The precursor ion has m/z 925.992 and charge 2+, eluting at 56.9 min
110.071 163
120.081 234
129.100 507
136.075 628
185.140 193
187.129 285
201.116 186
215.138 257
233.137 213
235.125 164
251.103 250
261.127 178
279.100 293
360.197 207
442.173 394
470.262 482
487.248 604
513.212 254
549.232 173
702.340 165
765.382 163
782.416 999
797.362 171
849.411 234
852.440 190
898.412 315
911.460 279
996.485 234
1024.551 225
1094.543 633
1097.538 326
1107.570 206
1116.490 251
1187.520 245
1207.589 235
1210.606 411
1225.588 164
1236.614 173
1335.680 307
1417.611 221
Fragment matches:
ion	m/z
y(10)	1107.570
y(11)	1236.614
y(12)	1335.680
b(2)	261.127
b(3)	360.197
imm(F)	120.081
Best match: M[Oxidation]LVGVVETGLFIDNAEK (prob. 0.60)
Neutral mass: 1849.969 Da

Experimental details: Peptides were generated by digestion with trypsin.